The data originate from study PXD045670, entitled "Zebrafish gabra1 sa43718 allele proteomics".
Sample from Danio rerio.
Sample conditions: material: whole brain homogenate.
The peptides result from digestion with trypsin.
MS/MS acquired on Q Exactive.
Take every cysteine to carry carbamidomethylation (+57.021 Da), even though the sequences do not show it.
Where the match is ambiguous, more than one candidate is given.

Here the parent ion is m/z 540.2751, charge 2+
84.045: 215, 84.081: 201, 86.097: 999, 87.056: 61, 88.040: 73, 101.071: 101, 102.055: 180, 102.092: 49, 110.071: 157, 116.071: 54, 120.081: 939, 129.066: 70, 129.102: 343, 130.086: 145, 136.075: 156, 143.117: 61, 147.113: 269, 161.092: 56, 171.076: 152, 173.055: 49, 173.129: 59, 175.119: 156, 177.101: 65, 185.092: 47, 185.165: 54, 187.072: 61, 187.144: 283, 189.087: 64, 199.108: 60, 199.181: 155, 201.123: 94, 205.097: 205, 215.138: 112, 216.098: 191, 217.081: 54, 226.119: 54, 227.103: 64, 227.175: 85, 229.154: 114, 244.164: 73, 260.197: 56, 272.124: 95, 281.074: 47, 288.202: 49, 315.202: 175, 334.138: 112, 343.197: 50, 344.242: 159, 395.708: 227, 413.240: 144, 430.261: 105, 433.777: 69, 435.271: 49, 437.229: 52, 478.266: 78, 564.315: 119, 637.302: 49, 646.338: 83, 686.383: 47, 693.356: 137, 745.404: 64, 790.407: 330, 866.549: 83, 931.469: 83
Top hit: STTPEEFIR
Confidence: 0.90
Lower-ranked matches: none close
Formula: C47H74N12O17 | Theoretical neutral mass: 1078.5295 Da | Matched intensity: 43% | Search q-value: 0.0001 | Residues whose order the peaks leave open: S1-T2
Matched peaks:
immonium E-H2O: 84.045
immonium L/I: 86.097
immonium E: 102.055
immonium F: 120.081
a2: 161.092
b2-H2O: 171.076
y1: 175.119
b2: 189.087
b3-H2O: 272.124
y2: 288.202
y6^2: 395.708
y3: 435.271
y7-H2O^2: 437.229
y4: 564.315
y5: 693.356
y6: 790.407